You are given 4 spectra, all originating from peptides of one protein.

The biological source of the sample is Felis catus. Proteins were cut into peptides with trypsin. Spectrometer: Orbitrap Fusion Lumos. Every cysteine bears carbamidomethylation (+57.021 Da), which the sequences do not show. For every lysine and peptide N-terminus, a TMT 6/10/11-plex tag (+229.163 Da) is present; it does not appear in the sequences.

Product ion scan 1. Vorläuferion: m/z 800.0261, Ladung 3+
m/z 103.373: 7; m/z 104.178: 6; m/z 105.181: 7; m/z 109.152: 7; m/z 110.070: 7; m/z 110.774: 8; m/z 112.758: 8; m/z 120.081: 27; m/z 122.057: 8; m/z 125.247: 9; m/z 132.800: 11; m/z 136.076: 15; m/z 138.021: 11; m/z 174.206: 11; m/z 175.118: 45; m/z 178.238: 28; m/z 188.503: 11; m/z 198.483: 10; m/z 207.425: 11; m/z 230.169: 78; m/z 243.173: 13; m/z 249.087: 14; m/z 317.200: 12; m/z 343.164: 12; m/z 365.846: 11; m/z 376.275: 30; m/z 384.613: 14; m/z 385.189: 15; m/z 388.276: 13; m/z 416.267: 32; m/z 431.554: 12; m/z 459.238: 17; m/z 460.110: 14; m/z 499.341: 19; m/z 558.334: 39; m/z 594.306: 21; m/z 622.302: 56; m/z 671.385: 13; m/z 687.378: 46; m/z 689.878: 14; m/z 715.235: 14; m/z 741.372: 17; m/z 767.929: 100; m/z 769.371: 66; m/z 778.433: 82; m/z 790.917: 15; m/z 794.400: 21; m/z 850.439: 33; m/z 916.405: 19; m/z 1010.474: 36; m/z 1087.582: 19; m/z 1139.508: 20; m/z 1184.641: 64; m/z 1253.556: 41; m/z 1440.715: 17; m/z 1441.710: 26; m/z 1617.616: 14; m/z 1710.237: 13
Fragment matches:
y1 +R	175.118
y5	558.334
y6 +E	687.378
y7 +Y	850.439
y8 +C	1010.474
y9 +E	1139.508
y10 +N	1253.556
b2 +DN	459.238
b3 +Y	622.302
b4 +F	769.371
b5 +M[Oxidation]	916.405
a1	317.200
a3	594.306
a4	741.372
F immonium	120.081
Y immonium	136.076
intact tag	230.169
Candidate: DNYFM[Oxidation]TQNECYEAAIQR (almost certain)

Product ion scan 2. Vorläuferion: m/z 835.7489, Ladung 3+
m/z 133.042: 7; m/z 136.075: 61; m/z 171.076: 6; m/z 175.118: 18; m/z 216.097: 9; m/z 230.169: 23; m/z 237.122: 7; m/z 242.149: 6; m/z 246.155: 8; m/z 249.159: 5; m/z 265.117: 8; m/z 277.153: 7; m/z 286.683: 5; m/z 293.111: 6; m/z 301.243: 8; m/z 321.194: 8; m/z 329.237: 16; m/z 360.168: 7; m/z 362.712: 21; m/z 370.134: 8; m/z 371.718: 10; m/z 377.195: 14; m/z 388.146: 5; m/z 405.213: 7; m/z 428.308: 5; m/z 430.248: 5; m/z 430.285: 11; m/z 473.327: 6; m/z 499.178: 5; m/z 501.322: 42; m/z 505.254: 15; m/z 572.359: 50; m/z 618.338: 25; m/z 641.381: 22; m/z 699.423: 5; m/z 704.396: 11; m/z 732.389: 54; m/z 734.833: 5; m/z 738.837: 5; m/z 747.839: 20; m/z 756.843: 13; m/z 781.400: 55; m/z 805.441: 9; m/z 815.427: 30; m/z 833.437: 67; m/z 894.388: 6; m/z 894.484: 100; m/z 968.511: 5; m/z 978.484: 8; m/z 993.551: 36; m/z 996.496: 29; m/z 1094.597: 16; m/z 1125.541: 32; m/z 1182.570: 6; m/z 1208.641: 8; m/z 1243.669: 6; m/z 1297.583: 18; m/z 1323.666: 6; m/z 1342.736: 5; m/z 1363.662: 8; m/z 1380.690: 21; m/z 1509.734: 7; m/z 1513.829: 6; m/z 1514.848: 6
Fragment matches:
y1 +R	175.118
y2 +A	246.155
y3 +M	377.195
y4 +Q	505.254
y5 +L	618.338
y6 +Y	781.400
y7 +L	894.484
y8 +V	993.551
y9 +T	1094.597
y10 +N	1208.641
y11 +D	1323.666
y12 +G	1380.690
y13 +E	1509.734
b1 +V	329.237
b2 +T	430.285
b3 +A	501.322
b4 +A	572.359
b5 +C	732.389
b6 +T	833.437
b7 +Y	996.496
b8 +E	1125.541
b9 +G	1182.570
b10 +D	1297.583
y3-NH3	360.168
y12-NH3	1363.662
b6-H2O	815.427
b7-H2O	978.484
a1	301.243
a3	473.327
a5	704.396
a6	805.441
internal-NT	216.097
internal-TY-CO	237.122
internal-LQ	242.149
internal-LY-CO	249.159
internal-TY	265.117
internal-LY	277.153
internal-YE	293.111
internal-GDNT	388.146
internal-YLQ	405.213
C(cam) immonium	133.042
Y immonium	136.075
intact tag	230.169
Candidate: VTAACTYEGDNTVLYLQMAR (almost certain)

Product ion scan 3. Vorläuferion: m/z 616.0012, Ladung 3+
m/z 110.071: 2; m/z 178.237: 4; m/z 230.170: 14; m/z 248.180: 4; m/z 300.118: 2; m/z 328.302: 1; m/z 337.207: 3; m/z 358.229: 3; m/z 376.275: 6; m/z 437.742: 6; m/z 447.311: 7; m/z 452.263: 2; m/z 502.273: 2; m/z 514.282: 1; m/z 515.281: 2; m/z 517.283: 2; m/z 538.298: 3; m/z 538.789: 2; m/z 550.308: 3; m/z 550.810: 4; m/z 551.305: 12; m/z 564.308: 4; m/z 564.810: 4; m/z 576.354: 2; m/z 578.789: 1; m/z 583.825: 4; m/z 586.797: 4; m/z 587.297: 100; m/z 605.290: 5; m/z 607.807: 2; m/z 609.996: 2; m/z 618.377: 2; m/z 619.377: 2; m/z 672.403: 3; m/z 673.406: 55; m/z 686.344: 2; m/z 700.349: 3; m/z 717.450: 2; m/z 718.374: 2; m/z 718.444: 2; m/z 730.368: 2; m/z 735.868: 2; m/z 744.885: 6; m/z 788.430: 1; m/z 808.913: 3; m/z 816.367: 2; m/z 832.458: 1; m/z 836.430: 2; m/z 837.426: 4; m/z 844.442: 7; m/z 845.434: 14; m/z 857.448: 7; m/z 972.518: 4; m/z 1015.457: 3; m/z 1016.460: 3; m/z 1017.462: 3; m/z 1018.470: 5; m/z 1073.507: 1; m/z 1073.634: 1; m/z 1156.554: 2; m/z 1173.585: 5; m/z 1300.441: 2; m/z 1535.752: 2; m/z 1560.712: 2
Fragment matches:
y1 +K	376.275
y2 +A	447.311
y3 +E	576.354
y4 +P	673.406
y4++	337.207
y5 +D	788.430
y7 +PS	972.518
y8++ +R	564.810
y11++ +SCL	744.885
b1 +Q	358.229
b3 +SC	605.290
b4 +L	718.374
b5++ +R	437.742
b8 +PSD	1173.585
b8++	587.297
b10++ +PE	700.349
b11++ +A	735.868
b5-NH3	857.448
b8-NH3	1156.554
b8-NH3++	578.789
prec-H2O+++	609.996
internal-PSD	300.118
intact tag	230.170
Candidate: QSCLRPSDPEAK (almost certain)

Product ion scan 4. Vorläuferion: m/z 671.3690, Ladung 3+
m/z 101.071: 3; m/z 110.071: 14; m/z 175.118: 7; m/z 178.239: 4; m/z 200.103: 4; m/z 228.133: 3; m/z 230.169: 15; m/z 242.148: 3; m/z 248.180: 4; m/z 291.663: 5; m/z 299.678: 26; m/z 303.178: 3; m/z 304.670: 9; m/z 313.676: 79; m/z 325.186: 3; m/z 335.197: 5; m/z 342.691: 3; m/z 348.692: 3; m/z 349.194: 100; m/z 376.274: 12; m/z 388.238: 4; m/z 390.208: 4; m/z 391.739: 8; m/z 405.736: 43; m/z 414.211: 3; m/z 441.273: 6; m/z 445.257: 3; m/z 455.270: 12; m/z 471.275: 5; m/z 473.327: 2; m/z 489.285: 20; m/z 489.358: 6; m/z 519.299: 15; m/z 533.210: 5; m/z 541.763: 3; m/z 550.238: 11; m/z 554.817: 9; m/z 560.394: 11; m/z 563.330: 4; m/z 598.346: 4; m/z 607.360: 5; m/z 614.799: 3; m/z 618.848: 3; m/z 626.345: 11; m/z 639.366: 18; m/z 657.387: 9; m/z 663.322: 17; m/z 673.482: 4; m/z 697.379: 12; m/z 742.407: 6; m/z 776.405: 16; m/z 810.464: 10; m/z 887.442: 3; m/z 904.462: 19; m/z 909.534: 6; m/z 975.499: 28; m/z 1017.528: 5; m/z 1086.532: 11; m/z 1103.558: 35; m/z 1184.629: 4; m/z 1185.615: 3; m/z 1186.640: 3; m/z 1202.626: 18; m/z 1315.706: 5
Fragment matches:
y1 +R	175.118
y3 +GA	303.178
y4 +S	390.208
y5 +C	550.238
y6 +I	663.322
y7 +L	776.405
y8 +Q	904.462
y9 +A	975.499
y10 +Q	1103.558
y11 +V	1202.626
y12 +L	1315.706
b2 +SA	388.238
b3 +T	489.285
b4 +H	626.345
b4++	313.676
b5 +A	697.379
b5++	349.194
b6 +L	810.464
b6++	405.736
b7 +V	909.534
b7++	455.270
b8++ +Q	519.299
b9++ +A	554.817
b10++ +Q	618.848
y5-NH3	533.210
y8-NH3	887.442
y10-NH3	1086.532
b3-H2O	471.275
b4-H2O++	304.670
a4	598.346
internal-QA	200.103
internal-VQ	228.133
internal-QL	242.148
Q immonium	101.071
H immonium	110.071
intact tag	230.169
Candidate: SATHALVQAQLICSGAR (almost certain)

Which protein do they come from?
Acyl-coenzyme A oxidase (ACOX2, A0ABI7YSE2).

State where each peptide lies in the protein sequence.
DNYFMTQNECYEAAIQR (67-83), SATHALVQAQLICSGAR (198-214), QSCLRPSDPEAK (325-336), VTAACTYEGDNTVLYLQMAR (430-449).

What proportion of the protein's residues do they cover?
Residues covered: 66; residues in the protein: 681; coverage: 10%.